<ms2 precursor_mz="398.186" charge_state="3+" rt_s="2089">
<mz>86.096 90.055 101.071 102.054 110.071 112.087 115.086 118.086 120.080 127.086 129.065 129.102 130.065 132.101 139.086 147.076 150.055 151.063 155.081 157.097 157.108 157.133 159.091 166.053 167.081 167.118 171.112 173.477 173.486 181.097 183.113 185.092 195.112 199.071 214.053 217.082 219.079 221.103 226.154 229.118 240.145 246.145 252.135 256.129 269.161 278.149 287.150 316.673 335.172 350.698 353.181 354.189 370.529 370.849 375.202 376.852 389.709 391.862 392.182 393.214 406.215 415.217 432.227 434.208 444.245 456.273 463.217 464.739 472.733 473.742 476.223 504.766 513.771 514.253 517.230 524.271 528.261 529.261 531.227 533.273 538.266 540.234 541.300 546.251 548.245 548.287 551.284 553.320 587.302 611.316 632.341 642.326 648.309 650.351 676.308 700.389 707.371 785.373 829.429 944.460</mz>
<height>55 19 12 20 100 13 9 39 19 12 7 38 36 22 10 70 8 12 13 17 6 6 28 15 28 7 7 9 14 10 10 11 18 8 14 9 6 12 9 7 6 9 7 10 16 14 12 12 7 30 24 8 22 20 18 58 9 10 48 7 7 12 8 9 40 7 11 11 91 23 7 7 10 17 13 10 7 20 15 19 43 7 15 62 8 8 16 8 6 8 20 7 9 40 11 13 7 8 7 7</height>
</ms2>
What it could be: {"TM[Oxidation]DEFRQHL": "confident, 99%"}
Theoretical neutral mass: 1191.5343 Da | Protein match: Cullin-3 (CUL3, Q13618) | Taxon: Homo sapiens | Precursor neutral mass: 1191.536 Da | Residues the ladder does not order: R6-Q7
Interpreted peaks: 132.10 = y1; 269.16 = y2; 553.32 = y4; 700.39 = y5; 350.70 = y5^2; 829.43 = y6; 415.22 = y6^2; 944.46 = y7; 472.73 = y7^2; 546.25 = y8^2; 531.23 = b8^2; 406.22 = y6-H2O^2; 514.25 = y8-CH4SO^2; 185.09 = b2-CH4SO; 376.85 = precursor-CH4SO^3; 392.18 = precursor-H2O^3; 548.25 = int(DEFR); 86.10 = immonium L/I; 101.07 = immonium Q; 102.05 = immonium E; 110.07 = immonium H; 112.09 = immonium R-NH3; 120.08 = immonium F

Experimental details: The material is from Homo sapiens. Experimental condition: run type: fraction series; strain: SK-N-MC expressing HLA-A*02:01; material: cells; health: Ewing sarcoma; treatment: interferon gamma; dose: 100 IU/mL; time: 24 h; extract: HLA class I peptides (bb7.2 immunoprecipitation); fraction: 8. No enzymatic digestion preceded the measurement of these peptides. Note that the data were acquired on Orbitrap Fusion with HCD fragmentation.